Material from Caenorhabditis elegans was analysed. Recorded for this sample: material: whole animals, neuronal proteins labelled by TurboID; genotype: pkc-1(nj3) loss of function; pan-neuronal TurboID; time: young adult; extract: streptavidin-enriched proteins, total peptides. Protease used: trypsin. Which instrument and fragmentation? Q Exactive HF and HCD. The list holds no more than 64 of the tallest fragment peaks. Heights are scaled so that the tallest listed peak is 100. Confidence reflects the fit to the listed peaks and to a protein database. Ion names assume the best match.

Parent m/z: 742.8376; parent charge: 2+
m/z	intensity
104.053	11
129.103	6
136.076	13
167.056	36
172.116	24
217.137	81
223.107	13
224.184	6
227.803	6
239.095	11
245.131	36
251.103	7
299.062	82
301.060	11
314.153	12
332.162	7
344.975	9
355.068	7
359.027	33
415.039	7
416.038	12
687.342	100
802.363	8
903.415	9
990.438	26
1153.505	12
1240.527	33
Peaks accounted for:
y6+	687.342
y7+	802.363
y8+	903.415
y9+	990.438
y10+	1153.505
y11+	1240.527
b2+	245.131
b3+	332.162
b3-H2O+	314.153
a2+	217.137
int SY-CO	223.107
int SY	251.103
M immonium	104.053
Y immonium	136.076
Best candidate: MLSYSTDPNEATR (0.99)
Theoretical neutral mass: 1483.6613 Da | Mass error: -0.4 ppm | Protein: Mitochondrial import receptor subunit tomm-70 (tomm-70, Q02335) | Residues the ladder does not order: M1-L2, P8-R13